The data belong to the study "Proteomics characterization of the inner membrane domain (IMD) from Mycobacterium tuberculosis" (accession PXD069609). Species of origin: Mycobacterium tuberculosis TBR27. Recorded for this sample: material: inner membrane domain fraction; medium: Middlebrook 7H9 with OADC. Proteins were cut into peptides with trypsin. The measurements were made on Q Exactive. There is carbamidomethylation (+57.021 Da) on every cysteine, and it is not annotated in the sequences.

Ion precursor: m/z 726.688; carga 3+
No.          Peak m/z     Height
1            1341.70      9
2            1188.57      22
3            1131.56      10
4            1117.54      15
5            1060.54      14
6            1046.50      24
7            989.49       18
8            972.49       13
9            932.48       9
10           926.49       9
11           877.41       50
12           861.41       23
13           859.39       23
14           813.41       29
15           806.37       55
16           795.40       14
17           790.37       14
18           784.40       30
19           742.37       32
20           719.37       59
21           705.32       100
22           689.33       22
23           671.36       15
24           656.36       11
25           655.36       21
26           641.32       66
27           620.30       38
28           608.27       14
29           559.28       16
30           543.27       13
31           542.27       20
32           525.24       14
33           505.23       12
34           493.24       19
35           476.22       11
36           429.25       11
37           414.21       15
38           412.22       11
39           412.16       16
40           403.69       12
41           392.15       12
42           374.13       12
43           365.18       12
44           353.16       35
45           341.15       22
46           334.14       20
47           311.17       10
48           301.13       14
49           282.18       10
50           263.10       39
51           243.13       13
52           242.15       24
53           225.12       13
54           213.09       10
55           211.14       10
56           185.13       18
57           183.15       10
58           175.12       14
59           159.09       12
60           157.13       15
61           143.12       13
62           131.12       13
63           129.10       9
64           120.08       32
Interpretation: IQGGWLEFDAAIATPDQM(ox)AK
Reliability: confident, 99%
Modifications: oxidation on M18; Formula: C97H148N24O31S; Cleavages seen: 13 of 19; Source protein: Large ribosomal subunit protein uL1 (rplA, P9WHC7); Location: 104-123; Taxon: Mycobacterium tuberculosis; Order taken from the database: I1-Q2, G3-W5, F8-D9, M18-K20
Marked peaks: 705.32: y6, 641.32: y6-CH4SO, 806.37: y7, 877.41: y8, 263.10: internal FD, 353.16: y6^2, 742.37: y7-CH4SO, 120.08: immonium F, 784.40: b7, 813.41: y8-CH4SO, 242.15: b2, 1046.50: b9, 859.39: y8-H2O, 341.15: internal PDQ, 689.33: y13-NH3^2, 1188.57: b11, 655.36: b6, 542.27: b5, 334.14: internal FDA, 493.24: y4, 185.13: internal AI, 414.21: internal GGWL, 157.13: internal AI-CO, 1117.54: b10, 608.27: y5, 301.13: internal GGW, 525.24: b5-NH3, 243.13: internal LE, 543.27: b5 iso1, 972.49: y9-H2O, 225.12: b2-NH3, 505.23: internal LEFD, 392.15: internal EFD, 403.69: y7^2, 365.18: y3, 374.13: internal EFD-H2O, 159.09: immonium W, 429.25: y4-CH4SO, 656.36: b6 iso1, 476.22: y4-NH3, 213.09: internal PD, 129.10: y1-H2O, 926.49: y9-CH4SO